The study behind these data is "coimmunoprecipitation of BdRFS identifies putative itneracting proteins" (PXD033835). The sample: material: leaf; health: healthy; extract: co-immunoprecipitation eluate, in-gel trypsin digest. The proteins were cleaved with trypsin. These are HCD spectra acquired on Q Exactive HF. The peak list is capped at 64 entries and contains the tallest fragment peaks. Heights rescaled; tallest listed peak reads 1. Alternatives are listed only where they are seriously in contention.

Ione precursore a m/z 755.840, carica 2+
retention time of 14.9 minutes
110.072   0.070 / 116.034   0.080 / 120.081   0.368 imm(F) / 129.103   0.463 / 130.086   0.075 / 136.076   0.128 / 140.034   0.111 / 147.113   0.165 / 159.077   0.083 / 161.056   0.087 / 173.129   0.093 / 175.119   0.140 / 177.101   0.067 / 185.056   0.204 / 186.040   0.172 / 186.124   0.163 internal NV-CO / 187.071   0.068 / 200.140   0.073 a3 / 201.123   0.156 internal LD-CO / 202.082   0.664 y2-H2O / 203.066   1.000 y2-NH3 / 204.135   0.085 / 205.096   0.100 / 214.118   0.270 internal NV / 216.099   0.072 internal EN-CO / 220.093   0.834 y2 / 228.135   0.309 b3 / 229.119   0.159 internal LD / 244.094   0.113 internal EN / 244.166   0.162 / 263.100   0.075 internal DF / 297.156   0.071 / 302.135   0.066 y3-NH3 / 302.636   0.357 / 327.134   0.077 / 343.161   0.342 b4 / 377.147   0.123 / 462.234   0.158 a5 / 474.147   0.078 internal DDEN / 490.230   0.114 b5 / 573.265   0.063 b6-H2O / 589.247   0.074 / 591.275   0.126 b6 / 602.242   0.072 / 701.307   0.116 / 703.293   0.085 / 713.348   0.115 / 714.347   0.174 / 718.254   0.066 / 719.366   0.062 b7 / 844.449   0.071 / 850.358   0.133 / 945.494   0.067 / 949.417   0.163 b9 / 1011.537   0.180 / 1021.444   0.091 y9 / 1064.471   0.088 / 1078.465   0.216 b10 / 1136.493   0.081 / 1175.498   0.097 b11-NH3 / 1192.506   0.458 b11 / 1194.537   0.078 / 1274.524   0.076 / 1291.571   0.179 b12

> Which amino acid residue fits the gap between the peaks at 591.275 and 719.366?
The observed gap, 128.091, agrees with the residue mass of lysine (K), 128.095.

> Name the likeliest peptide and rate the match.
  GGLDFTKDDENVNS, 0.99

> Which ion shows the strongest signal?
The annotation at m/z 203.066 is y2-NH3, which stands for the last 2 residues (NS), charge 1+ after loss of ammonia.

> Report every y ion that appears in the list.
y2 and y9.